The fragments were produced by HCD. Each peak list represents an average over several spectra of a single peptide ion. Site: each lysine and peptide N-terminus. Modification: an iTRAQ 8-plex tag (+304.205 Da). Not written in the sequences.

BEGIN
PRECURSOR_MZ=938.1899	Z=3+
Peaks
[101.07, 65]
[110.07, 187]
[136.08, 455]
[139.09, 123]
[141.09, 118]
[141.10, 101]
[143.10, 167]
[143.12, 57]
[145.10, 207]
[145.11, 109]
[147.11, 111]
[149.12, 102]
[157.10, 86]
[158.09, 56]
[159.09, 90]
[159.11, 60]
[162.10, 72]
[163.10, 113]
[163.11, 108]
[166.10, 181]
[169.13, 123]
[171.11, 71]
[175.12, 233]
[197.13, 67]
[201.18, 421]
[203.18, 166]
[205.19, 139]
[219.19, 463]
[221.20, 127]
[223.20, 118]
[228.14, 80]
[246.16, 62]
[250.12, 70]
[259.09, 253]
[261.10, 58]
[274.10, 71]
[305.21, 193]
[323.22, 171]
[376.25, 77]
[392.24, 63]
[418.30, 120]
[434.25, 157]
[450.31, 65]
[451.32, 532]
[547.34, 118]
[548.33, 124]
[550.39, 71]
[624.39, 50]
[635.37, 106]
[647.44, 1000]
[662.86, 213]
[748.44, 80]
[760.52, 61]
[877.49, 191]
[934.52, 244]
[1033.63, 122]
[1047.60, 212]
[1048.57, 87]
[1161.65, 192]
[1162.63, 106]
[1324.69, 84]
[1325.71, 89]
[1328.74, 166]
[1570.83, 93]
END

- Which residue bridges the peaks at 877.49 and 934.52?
  The peaks are 57.03 apart, matching glycine (G) with residue mass 57.02.

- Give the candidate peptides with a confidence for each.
  SGVSLEGINYLDGGISDAIPVK (high)

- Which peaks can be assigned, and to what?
  Y immonium 136.08, internal GGI 228.14, internal SDA 274.10, whole tag 305.21, b1 392.24, y1 451.32, b3 548.33, y2 550.39, b4 635.37, y3 647.44, b5 748.44, y4 760.52, b6 877.49, b7 934.52, y7 1033.63, b8 1047.60, b9 1161.65, b9 isotope 1162.63, b10 1324.69, b10 isotope 1325.71

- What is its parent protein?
  Uncharacterized protein YjjU (yjjU, P39407), residues 172 to 193.

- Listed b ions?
  b1, b3, b4, b5, b6, b7, b8, b9 and b10.

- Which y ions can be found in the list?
  y1, y2, y3, y4 and y7.